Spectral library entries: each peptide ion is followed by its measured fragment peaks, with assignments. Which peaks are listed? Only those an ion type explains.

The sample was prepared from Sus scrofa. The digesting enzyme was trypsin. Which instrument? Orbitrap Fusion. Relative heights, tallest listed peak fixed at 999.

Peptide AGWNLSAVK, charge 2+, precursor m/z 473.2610
101.071 / 184 [a2]
129.066 / 224 [b2]
129.102 / 697 [y1-H2O]
130.086 / 434 [y1-NH3]
147.113 / 461 [y1]
159.092 / 898 [immonium W]
246.181 / 209 [y2]
317.219 / 160 [y3]
400.720 / 582 [y7-NH3^2+]
404.251 / 442 [y4]
517.337 / 366 [y5]
525.244 / 181 [b5-NH3]
631.379 / 999 [y6]
817.459 / 260 [y7]
874.480 / 314 [y8]
ID confidence: very strong, 99%

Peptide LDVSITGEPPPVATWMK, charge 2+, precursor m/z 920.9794
187.107 / 20 [int(VS)]
201.123 / 33 [a2]
229.118 / 39 [b2]
284.125 / 27 [int(GEP)]
288.117 / 19 [int(TGE)]
328.187 / 39 [b3]
397.208 / 133 [b4-H2O]
415.222 / 45 [b4]
464.236 / 27 [y3]
510.294 / 52 [b5-H2O]
513.774 / 35 [y9^2+]
563.319 / 33 [int(PPPVAT)]
565.278 / 61 [y4]
636.320 / 27 [y5]
815.412 / 37 [b8]
832.429 / 53 [y7]
929.487 / 104 [y8]
1008.542 / 31 [y9-H2O]
1009.533 / 34 [b10]
1026.544 / 999 [y9]
1137.583 / 42 [y10-H2O]
1138.565 / 31 [y10-NH3]
1155.587 / 60 [y10]
1212.609 / 200 [y11]
1313.656 / 265 [y12]
1426.715 / 25 [y13]
ID confidence: very strong, 99%

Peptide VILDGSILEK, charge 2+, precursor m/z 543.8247
129.102 / 105 [y1-H2O]
130.086 / 57 [y1-NH3]
147.113 / 64 [y1]
185.165 / 999 [a2]
199.181 / 140 [int(IL-CO)]
201.124 / 61 [int(SI)]
213.160 / 370 [b2]
227.175 / 108 [int(IL)]
229.119 / 36 [int(LD)]
258.145 / 35 [y2-H2O]
276.155 / 31 [y2]
373.173 / 39 [int(LDGS)]
389.240 / 95 [y3]
646.378 / 197 [y6]
761.405 / 335 [y7]
874.489 / 877 [y8]
987.572 / 34 [y9]
ID confidence: very strong, 99%

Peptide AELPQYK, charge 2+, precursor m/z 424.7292
101.071 / 41 [immonium Q]
102.055 / 134 [immonium E]
129.102 / 161 [y1-H2O]
130.086 / 80 [y1-NH3]
136.076 / 23 [immonium Y]
147.113 / 125 [y1]
173.092 / 797 [a2]
183.149 / 35 [int(LP-CO)]
198.124 / 32 [int(PQ-CO)]
201.087 / 794 [b2]
211.144 / 26 [int(LP)]
215.139 / 104 [int(EL-CO)]
225.124 / 24 [int(EL-H2O)]
226.119 / 315 [int(PQ)]
243.135 / 19 [int(EL)]
268.148 / 95 [y4^2+]
292.129 / 15 [int(QY)]
292.166 / 27 [y2-H2O]
310.177 / 286 [y2]
314.171 / 27 [b3]
324.690 / 28 [y5^2+]
339.203 / 50 [int(LPQ)]
389.183 / 138 [int(PQY)]
420.224 / 71 [y3-H2O]
421.210 / 106 [y3-NH3]
438.235 / 70 [y3]
502.266 / 41 [int(LPQY)]
517.278 / 27 [y4-H2O]
535.288 / 999 [y4]
648.372 / 365 [y5]
759.402 / 22 [y6-H2O]
777.412 / 26 [y6]
ID confidence: very strong, 99%